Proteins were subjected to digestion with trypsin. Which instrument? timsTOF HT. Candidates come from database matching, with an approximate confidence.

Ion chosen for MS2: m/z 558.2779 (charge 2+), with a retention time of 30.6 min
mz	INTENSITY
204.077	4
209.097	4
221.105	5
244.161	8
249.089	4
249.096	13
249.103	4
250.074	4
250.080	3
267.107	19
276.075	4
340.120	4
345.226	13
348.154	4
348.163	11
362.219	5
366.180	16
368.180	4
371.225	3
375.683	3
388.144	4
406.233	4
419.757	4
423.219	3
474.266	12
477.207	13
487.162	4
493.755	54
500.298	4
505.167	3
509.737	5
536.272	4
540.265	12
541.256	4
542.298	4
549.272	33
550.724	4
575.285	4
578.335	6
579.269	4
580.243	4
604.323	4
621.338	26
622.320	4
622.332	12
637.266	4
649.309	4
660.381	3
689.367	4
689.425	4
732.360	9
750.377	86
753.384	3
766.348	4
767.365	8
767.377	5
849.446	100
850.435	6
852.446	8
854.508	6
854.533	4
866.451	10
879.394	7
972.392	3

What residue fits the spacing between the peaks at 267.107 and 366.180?
The gap amounts to 99.073; the matching residue is valine (V) at residue mass 99.068.

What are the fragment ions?
b2-H2O = 249.096; b2 = 267.107; y3 = 345.226; int. FEA = 348.154; b3-H2O = 348.163; b3 = 366.180; y4 = 474.266; b4-H2O = 477.207; y8^2 = 493.755; precursor-H2O^2 = 549.272; y5 = 621.338; y6-H2O = 732.360; y6 = 750.377; y7 = 849.446

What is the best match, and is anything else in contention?
1. EHVEFEAVR (0.99)